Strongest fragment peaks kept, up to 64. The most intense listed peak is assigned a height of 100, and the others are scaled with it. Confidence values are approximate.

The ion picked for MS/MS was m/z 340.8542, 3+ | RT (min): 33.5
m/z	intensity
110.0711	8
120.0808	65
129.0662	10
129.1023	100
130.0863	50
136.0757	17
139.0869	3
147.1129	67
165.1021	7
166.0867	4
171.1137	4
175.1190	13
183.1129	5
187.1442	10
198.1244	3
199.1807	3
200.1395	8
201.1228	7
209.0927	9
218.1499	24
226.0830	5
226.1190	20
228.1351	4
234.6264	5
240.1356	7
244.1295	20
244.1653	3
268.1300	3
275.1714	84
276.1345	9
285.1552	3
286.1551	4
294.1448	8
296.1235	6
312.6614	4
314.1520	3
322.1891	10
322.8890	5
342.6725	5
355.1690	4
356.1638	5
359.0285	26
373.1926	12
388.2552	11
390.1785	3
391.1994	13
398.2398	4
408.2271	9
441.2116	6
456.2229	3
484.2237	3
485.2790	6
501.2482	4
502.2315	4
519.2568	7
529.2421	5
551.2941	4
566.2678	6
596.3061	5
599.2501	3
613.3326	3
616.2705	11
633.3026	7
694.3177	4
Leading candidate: DKFQNIGAK (confidence 99%)
PTMs: none
Chemical formula: C45H73N13O14
Precursor error: +0.8 ppm
Explained intensity: 68%
Bond coverage: 7 of 8
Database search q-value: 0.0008
Protein's organism: Bombyx mori
Residues the ladder does not order: D1-K2
Identified fragments:
110.0711	8	unassigned
120.0808	65	Imm-F
129.0662	10	internal GA
129.1023	100	y1-H2O
130.0863	50	y1-NH3
136.0757	17	unassigned
139.0869	3	unassigned
147.1129	67	y1
165.1021	7	unassigned
166.0867	4	unassigned
171.1137	4	internal IG
175.1190	13	unassigned
183.1129	5	unassigned
187.1442	10	unassigned
198.1244	3	unassigned
199.1807	3	unassigned
200.1395	8	y2-H2O
201.1228	7	y2-NH3
209.0927	9	unassigned
218.1499	24	y2
226.0830	5	unassigned
226.1190	20	b2-H2O
228.1351	4	internal NI
234.6264	5	unassigned
240.1356	7	unassigned
244.1295	20	b2
244.1653	3	unassigned
268.1300	3	unassigned
275.1714	84	y3
276.1345	9	internal FQ
285.1552	3	internal NIG
286.1551	4	unassigned
294.1448	8	unassigned
296.1235	6	unassigned
312.6614	4	unassigned
314.1520	3	unassigned
322.1891	10	unassigned
322.8890	5	unassigned
342.6725	5	unassigned
355.1690	4	unassigned
356.1638	5	unassigned
359.0285	26	unassigned
373.1926	12	unassigned
388.2552	11	y4
390.1785	3	internal FQN
391.1994	13	b3
398.2398	4	unassigned
408.2271	9	unassigned
441.2116	6	unassigned
456.2229	3	unassigned
484.2237	3	unassigned
485.2790	6	unassigned
501.2482	4	b4-H2O
502.2315	4	b4-NH3
519.2568	7	b4
529.2421	5	unassigned
551.2941	4	unassigned
566.2678	6	unassigned
596.3061	5	unassigned
599.2501	3	unassigned
613.3326	3	y6-NH3
616.2705	11	b5-NH3
633.3026	7	b5
694.3177	4	unassigned

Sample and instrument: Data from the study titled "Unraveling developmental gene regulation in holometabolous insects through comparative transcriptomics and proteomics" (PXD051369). The sample originates from Bombyx mori. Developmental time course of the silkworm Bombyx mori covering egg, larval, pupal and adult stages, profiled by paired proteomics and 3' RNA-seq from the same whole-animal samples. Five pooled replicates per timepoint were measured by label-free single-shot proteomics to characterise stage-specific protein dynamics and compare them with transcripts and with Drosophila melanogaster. Sample conditions: material: whole animal; time: egg, freshly laid (white); stage: egg. Cleavage enzyme: trypsin. MS2 spectra: HCD, acquired on Orbitrap Exploris 480.